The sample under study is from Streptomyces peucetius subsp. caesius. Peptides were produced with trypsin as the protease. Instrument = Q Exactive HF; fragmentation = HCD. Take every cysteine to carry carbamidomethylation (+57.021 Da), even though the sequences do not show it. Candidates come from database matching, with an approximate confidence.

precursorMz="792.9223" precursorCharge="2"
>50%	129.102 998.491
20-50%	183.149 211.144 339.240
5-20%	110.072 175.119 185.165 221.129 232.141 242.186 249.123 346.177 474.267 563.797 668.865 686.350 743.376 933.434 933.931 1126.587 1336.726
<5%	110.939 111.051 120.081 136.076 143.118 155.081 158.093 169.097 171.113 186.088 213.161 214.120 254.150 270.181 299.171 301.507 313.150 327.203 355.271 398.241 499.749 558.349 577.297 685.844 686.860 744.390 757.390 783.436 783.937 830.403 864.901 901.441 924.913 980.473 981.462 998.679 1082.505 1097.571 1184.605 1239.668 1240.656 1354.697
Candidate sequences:
- TFPLKPASGPDLEGR (99%)
Calculated monoisotopic mass: 1583.8308 Da
Mass error: -0.4 ppm
Explained intensity: 67%
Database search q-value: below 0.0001
From protein: glycogen phosphorylase (glgP, A0ABY6IBX1)
Measured neutral mass: 1583.830 Da
Order not fixed by the main ion series: T1-F2, P10-D11, L12-E13
Identified fragments: imm. F = 120.08, int(GP) = 155.08, y(1)-NH3+ = 158.09, int(PA) = 169.10, y(1)+ = 175.12, int(PL-CO) = 183.15, int(PL) = 211.14, a(2)+ = 221.13, y(2)+ = 232.14, int(LK) = 242.19, b(2)+ = 249.12, int(PASG) = 313.15, int(PLK) = 339.24, b(3)+ = 346.18, y(4)+ = 474.27, y(10)++ = 499.75, y(11)++ = 563.80, y(13)++ = 668.87, y(6)+ = 686.35, y(7)+ = 743.38, y(8)+ = 830.40, y(9)+ = 901.44, y(10)-H2O+ = 980.47, y(10)-NH3+ = 981.46, y(10)+ = 998.49, y(11)+ = 1126.59, y(12)+ = 1239.67, y(13)+ = 1336.73